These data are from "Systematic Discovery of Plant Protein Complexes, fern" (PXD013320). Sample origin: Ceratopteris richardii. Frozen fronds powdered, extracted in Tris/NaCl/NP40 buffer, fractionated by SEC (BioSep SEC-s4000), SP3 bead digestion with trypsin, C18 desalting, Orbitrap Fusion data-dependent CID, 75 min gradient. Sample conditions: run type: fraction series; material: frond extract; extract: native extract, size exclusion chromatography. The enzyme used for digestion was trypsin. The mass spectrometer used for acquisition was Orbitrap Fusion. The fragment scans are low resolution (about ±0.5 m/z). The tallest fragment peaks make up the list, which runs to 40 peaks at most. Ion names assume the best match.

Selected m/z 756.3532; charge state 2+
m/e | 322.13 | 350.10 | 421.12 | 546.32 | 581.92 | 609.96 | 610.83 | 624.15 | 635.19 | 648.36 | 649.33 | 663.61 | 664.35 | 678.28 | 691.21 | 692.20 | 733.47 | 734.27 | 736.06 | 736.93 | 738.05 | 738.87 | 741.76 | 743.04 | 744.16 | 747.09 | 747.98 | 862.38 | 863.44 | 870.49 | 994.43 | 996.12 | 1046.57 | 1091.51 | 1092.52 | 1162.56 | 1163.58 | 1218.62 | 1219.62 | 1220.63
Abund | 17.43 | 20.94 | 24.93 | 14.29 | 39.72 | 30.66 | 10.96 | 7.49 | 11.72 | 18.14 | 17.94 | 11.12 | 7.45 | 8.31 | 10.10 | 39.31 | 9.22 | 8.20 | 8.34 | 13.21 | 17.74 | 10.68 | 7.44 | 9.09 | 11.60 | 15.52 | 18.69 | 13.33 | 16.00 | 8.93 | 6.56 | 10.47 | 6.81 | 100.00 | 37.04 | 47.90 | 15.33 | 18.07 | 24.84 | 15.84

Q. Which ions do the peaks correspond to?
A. y5 = 635.19, y7 = 863.44, y8 = 994.43, y9 = 1091.51, y9++ = 546.32, y10 = 1162.56, y10++ = 581.92, b2 = 350.10, b3 = 421.12, a2 = 322.13, y9 M+1 = 1092.52, y10 M+1 = 1163.58

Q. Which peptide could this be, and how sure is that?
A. WYAPMIDNPNYK [very strong]

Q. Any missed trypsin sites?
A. None present.

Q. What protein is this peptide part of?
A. Calnexin (KP509_17G045700, A0A8T2SXH7), residues 323 to 334.